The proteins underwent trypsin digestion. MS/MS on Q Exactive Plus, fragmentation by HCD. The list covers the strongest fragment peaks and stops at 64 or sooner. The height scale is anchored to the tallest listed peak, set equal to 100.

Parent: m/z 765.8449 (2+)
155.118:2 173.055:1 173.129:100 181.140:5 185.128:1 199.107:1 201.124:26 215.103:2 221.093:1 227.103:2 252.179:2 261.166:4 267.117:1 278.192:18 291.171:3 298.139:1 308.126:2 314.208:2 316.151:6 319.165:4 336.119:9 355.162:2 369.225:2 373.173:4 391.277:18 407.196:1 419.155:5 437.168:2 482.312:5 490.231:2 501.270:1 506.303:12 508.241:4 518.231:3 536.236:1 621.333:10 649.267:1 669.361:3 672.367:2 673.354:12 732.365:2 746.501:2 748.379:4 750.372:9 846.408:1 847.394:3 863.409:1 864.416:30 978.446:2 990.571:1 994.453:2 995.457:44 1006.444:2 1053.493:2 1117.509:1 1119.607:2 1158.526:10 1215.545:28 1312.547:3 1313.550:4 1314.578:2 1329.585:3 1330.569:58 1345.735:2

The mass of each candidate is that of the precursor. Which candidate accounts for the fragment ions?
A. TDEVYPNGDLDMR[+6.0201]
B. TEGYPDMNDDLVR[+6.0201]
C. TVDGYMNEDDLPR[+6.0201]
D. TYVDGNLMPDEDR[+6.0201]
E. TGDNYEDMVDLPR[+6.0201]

Choice C (TVDGYMNEDDLPR[+6.0201]).

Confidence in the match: 99%
Peak annotations: 173.055: internal DG; 173.129: a2; 181.140: y1; 201.124: b2; 215.103: internal VD; 221.093: internal GY; 261.166: y2-NH3; 278.192: y2; 298.139: b3-H2O; 316.151: b3; 336.119: internal DGY; 355.162: b4-H2O; 373.173: b4; 391.277: y3; 506.303: y4; 508.241: a5; 518.231: b5-H2O; 536.236: b5; 621.333: y5; 649.267: b6-H2O; 732.365: y6-H2O; 750.372: y6; 846.408: y7-H2O; 847.394: y7-NH3; 864.416: y7; 995.457: y8; 1158.526: y9; 1215.545: y10; 1312.547: y11-H2O; 1313.550: y11-NH3; 1330.569: y11